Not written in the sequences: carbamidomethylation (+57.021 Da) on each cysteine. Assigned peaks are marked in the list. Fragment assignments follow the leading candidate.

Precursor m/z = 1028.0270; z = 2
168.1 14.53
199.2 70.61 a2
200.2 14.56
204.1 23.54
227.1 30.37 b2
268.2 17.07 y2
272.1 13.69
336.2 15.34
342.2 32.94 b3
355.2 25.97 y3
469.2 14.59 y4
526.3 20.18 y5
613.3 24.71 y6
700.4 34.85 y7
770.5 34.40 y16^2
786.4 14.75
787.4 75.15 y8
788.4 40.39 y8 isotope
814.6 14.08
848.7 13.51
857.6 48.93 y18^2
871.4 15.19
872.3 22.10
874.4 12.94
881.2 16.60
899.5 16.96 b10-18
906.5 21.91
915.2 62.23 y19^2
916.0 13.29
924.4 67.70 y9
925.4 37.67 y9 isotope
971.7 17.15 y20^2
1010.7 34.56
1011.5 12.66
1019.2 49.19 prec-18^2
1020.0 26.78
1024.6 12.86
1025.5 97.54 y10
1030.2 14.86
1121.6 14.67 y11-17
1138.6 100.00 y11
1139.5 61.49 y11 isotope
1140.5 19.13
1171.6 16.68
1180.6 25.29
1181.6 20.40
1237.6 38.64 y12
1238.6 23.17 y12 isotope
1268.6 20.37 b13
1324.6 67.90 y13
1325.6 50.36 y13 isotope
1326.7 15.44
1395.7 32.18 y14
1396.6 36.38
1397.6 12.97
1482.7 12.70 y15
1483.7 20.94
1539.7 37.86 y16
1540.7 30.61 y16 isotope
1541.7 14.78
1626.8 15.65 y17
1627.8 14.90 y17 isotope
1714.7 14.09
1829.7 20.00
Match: LIDSSGSASVLTHSSSGNSLK(+8.01), probability 0.99
Modified residues: a heavy SILAC label on K21; Calculated monoisotopic mass: 2054.0371 Da; Mass error: +1.1 ppm; From protein: Oxysterol-binding protein-related protein 9 (OSBPL9, Q96SU4); Location: 311-331; Neutral mass: 2054.039 Da

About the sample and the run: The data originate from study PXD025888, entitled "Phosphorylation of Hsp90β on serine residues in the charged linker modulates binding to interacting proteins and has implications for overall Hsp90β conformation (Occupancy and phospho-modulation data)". This one is from Homo sapiens. The peptides were measured on Orbitrap Fusion. The fragment scans are low resolution (about ±0.5 m/z).